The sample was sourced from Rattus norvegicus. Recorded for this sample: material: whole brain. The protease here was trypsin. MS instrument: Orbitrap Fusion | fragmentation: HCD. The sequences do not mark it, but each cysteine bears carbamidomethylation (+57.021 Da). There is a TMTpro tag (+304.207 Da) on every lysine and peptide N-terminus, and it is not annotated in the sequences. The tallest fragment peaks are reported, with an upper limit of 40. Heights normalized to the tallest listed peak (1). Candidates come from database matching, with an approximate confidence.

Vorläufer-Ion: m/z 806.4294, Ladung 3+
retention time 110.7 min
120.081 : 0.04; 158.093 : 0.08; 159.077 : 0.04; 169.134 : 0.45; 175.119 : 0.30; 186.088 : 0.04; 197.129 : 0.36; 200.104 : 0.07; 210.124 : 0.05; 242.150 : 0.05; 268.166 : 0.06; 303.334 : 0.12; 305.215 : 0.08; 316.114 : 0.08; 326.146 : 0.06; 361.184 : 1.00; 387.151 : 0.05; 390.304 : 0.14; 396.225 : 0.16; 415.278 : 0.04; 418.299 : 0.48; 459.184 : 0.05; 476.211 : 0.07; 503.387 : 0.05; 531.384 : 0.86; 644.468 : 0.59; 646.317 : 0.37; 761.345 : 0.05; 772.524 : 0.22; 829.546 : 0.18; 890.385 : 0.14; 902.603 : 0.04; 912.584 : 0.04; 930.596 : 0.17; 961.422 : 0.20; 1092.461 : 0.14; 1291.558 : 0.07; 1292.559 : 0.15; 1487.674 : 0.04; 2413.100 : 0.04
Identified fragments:
mz,ion
175.12,y1 +R
361.18,y3 +GE
476.21,y4 +D
646.32,y6 +AV
761.35,y7 +D
890.39,y8 +E
961.42,y9 +A
1092.46,y10 +M
1291.56,y12 +AQ
1487.67,y14 +PV
418.30,b1 +I
531.38,b2 +L
644.47,b3 +L
772.52,b4 +Q
829.55,b5 +G
930.60,b6 +T
158.09,y1-NH3
459.18,y4-NH3
912.58,b6-H2O
390.30,a1
503.39,a2
902.60,a6
159.08,int(GT)
169.13,int(PV-CO)
186.09,int(QG)
197.13,int(PV)
200.10,int(AQ)
242.15,int(LQ)
268.17,int(PVA)
316.11,int(AED)
387.15,int(AEDA)
396.23,int(PVAQ)
305.22,cleaved tag
Call: ILLQGTPVAQMAEDAVDGER
Probability correct: 99%
PTMs: only the fixed ones
Molecular formula: C97[13C]7H174N26[15N]2O35S
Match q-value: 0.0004
Protein match: Complement C3 (C3, P01026)
Taxon: Rattus norvegicus
Precursor neutral mass: 2416.266 Da
Residues the ladder does not order: P7-V8, A9-Q10, A15-V16, G18-E19